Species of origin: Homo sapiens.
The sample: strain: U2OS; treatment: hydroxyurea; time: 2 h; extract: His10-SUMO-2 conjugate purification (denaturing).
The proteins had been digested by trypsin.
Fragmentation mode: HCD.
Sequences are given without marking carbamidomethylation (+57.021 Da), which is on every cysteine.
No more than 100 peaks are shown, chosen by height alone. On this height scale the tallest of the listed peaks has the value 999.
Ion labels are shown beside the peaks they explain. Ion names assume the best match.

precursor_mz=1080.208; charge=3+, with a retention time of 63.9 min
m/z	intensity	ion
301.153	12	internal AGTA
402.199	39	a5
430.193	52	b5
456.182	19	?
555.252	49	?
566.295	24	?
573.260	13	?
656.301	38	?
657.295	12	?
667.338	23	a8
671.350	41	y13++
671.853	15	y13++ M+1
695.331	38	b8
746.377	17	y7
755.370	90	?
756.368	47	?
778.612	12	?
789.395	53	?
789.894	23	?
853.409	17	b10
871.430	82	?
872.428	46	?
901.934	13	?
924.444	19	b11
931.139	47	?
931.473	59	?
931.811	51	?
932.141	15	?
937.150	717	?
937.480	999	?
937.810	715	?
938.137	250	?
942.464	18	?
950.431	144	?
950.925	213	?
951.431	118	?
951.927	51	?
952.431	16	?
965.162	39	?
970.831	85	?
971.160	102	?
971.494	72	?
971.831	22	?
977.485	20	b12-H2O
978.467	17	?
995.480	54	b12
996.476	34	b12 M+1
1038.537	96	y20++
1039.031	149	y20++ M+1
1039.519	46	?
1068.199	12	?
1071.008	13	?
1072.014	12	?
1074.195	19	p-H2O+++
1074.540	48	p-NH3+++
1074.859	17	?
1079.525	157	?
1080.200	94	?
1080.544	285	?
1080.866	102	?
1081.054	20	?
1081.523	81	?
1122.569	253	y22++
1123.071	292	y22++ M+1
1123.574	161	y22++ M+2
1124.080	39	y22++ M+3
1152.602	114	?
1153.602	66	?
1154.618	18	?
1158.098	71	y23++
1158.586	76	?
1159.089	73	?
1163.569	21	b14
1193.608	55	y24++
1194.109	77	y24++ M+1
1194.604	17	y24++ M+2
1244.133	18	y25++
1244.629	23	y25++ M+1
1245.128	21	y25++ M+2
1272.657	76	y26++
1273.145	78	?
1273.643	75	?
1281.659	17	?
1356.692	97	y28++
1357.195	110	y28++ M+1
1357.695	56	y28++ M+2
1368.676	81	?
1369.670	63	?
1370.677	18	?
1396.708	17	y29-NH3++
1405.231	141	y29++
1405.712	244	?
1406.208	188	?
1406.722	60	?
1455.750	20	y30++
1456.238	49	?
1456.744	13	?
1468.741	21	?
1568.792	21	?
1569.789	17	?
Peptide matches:
  GDGVTPPAGTAAPAPPPLSQDVPGRADTSQPSAR	very likely, 90%
Mods: none
Elemental formula: C137H220N42O49
Share of listed intensity explained: 26%
Cleavages seen: 11 of 33
From protein: Histone-lysine N-methyltransferase EHMT2 (EHMT2, Q96KQ7)
Position in protein: 551-584